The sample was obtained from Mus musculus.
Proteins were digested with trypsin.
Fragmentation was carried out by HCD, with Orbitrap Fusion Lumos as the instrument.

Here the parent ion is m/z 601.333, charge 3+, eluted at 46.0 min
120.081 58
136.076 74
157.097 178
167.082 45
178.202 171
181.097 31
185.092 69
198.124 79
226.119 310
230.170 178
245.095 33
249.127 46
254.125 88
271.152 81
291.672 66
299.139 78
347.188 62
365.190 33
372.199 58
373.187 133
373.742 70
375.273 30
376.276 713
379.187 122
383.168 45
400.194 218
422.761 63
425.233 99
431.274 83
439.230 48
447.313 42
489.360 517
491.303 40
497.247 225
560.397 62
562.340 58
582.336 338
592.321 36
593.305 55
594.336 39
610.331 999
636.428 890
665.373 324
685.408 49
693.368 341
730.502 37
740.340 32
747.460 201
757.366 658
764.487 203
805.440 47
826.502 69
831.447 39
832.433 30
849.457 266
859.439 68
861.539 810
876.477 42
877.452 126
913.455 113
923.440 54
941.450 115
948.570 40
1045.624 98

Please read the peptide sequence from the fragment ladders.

The precursor at m/z 601.333, charge 3+, has a neutral mass of 1800.977 Da.

The y series is read from the C-terminus and starts from water plus a proton (19.018):
y1 376.276: +357.258 = K(+229.16)
y2 489.360: +113.084 = L/I
y3 636.428: +147.068 = F
y4 764.487: +128.059 = Q
y5 861.539: +97.052 = P
y6 948.570: +87.031 = S
y7 1045.624: +97.054 = P
Subtracting the last y ion from MH+: 756.36 = an unread stretch

The b-ion series, read from the N-terminus, with a start of 1.007 (one proton):
b2 271.152: +270.145 = perhaps N + R (order unknown)
b3 400.194: +129.042 = E
b4 497.247: +97.053 = P
b5 610.331: +113.084 = L/I
b6 757.366: +147.035 = M(+15.99)
b8 941.450: +184.084 = perhaps P + S (order unknown)

Partial sequence: (270.145 Da)EPLM(ox)PSPQFLK(tmt). L stands for leucine or isoleucine, which have the same mass.

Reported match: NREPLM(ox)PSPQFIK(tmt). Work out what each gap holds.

270.145 Da is NR, whose residues add up to 270.144.
Calculated mass 1800.976 Da; observed 1800.977 Da.

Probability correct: 0.99
What each peak is:
b5	610.331
y3	636.428
y5	861.539
y1	376.276
b6	757.366
y2	489.360
b6-CH4SO	693.368
a5	582.336
int. PQ	226.119
b4	497.247
b3	400.194
y4	764.487
y4-NH3	747.460
tag ion	230.170
int. PS-CO	157.097
int. PQF	373.187
b8-CH4SO	877.452
b6^2	379.187
b8	941.450
a8	913.455
y7	1045.624
b2-NH3	254.125
y5^2	431.274
b2	271.152
int. PQ-CO	198.124
int. PS	185.092
y5-NH3^2	422.761
immonium F	120.081
a3	372.199
b5-NH3	593.305
b8-H2O	923.440
b4^2	249.127
b3-NH3	383.168
int. PS-H2O	167.082
y6	948.570
b5-H2O	592.321
int. M(ox)P	245.095
b6-NH3	740.340